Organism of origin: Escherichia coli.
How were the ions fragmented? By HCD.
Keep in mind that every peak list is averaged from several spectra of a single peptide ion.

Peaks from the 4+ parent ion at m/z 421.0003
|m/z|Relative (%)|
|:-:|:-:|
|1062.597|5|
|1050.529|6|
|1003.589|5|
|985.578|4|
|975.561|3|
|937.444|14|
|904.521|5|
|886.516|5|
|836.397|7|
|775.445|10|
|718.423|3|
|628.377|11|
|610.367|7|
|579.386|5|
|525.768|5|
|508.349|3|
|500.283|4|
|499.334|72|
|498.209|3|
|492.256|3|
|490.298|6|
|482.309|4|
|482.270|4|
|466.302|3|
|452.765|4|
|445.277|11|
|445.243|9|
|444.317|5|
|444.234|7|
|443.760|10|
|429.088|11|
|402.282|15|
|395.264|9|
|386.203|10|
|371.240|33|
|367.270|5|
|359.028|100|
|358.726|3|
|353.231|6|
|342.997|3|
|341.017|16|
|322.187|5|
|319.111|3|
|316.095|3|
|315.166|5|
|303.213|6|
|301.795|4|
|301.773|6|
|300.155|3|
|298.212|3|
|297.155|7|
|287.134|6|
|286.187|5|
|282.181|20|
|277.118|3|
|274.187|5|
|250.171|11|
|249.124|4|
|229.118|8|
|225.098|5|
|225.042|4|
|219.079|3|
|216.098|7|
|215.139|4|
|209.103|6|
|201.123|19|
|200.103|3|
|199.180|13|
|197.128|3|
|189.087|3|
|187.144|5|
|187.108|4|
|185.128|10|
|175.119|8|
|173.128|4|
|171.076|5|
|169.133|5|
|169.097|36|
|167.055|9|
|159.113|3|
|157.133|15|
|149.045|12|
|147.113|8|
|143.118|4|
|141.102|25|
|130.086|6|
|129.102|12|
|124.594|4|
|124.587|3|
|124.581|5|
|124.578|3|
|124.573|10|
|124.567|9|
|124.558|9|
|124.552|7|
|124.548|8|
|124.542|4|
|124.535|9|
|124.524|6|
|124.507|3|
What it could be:
1) ALIIAHSTVFEPVRK | 99%
PTMs: none; Chemical formula: C78H129N21O20; Monoisotopic mass: 1679.9723 Da; Intensity explained: 25%; Source protein: Dipeptide-binding protein (dppA, P23847); Position in protein: 500-514; Species: Escherichia coli; Residues the ladder does not order: A1-L2, I4-H6, T8-V9
Fragment matches: {"147.113": "y1", "303.213": "y2", "402.282": "y3", "499.334": "y4", "250.171": "y4^2", "628.377": "y5", "775.445": "y6", "975.561": "y8", "1062.597": "y9", "185.128": "b2", "298.212": "b3", "129.102": "y1-H2O", "130.086": "y1-NH3", "286.187": "y2-NH3", "482.309": "y4-NH3", "610.367": "y5-H2O", "157.133": "a2", "322.187": "int. IAH", "353.231": "int. PVR", "482.270": "int. EPVR"}